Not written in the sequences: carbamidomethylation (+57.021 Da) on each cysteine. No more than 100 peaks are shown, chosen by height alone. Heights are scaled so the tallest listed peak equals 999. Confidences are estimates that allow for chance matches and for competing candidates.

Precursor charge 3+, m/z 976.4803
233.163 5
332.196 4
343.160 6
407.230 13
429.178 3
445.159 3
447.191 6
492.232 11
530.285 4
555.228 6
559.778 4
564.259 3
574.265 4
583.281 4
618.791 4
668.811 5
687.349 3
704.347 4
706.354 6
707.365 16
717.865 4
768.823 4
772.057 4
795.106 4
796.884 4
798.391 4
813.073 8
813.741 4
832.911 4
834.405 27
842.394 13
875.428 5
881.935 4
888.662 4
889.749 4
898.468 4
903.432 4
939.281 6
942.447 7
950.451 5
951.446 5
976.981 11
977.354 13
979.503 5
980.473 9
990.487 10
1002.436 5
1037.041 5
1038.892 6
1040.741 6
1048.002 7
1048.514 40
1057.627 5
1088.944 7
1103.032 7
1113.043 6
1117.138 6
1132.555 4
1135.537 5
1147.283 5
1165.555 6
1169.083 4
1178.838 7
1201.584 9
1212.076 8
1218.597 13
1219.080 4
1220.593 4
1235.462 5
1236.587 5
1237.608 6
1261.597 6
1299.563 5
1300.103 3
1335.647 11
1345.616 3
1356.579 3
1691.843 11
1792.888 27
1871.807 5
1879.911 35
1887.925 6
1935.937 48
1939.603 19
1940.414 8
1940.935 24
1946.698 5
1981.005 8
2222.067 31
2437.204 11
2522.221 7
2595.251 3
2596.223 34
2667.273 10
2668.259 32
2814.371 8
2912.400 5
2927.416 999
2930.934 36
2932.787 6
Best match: LFACK[hydroxyisobutyryl]QDVSPFNVVAWHGNYTPYK
Estimated probability: 40%
Other contenders: none in contention
Observed mass: 2926.419 Da
Marked peaks: 407.230 = y3 | 842.394 = y7 | 1165.555 = y9 | 583.281 = y9²⁺ | 1236.587 = y10 | 618.791 = y10²⁺ | 1335.647 = y11 | 717.865 = y12²⁺ | 1792.888 = y15 | 1879.911 = y16 | 2222.067 = y19 | 1218.597 = y20²⁺ | 2596.223 = y21 | 2667.273 = y22 | 2814.371 = y23 | 332.196 = b3 | 492.232 = b4 | 706.354 = b5 | 834.405 = b6 | 1048.514 = b8 | 1135.537 = b9 | 796.884 = b13²⁺ | 1691.843 = b14 | 881.935 = b15²⁺ | 574.265 = y9-H2O²⁺ | 1103.032 = y19-NH3²⁺ | 1201.584 = b20-H2O²⁺ | 233.163 = a2 | 2927.416 = precursor | 2668.259 = y22 M+1

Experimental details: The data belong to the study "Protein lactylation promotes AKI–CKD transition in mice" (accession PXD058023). Organism: Mus musculus. Sample details: material: kidney. Proteolysis: trypsin. The peptides were measured on timsTOF Pro. Charge deconvolution was applied to those fragments whose charge was readable.